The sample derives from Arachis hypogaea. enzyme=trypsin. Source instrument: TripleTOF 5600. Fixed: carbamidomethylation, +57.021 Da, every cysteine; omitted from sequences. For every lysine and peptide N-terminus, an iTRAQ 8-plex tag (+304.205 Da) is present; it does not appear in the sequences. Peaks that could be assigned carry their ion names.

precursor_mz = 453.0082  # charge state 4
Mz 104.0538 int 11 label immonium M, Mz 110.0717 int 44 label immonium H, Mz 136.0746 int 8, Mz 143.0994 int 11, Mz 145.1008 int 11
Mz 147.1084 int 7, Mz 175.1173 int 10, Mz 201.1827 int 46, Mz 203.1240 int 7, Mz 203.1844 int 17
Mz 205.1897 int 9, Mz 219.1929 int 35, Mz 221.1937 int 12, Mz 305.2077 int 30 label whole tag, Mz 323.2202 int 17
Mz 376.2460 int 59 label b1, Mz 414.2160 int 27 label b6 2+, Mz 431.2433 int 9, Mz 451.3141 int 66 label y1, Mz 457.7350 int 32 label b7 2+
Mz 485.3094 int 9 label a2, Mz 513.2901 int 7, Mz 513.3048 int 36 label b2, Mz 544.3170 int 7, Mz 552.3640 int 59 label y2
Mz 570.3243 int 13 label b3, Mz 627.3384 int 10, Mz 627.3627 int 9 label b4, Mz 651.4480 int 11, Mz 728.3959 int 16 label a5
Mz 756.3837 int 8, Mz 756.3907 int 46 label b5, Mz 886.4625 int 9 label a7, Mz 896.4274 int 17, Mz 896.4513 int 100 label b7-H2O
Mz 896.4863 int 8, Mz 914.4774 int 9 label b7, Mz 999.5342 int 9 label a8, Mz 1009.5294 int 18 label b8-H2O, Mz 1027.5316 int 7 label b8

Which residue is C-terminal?
It is lysine (K).

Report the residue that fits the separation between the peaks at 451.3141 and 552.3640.
The difference is 101.0499, which corresponds to threonine (T), residue mass 101.0477.

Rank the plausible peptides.
AHGGEASIMVTK
Match confidence: secure, 99%
Could also be: none

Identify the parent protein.
mannose-1-phosphate guanylyltransferase (Ahy_A03g011404, A0A445DQQ8), residues 127 to 138 (not unique: other genes encoding it, 1).

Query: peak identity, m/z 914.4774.
m/z 914.4774, ion b7, the first 7 residues (AHGGEAS), charge 1+.

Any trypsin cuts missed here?
No missed sites.

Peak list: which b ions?
b1, b2, b3, b4, b5, b6, b7 and b8.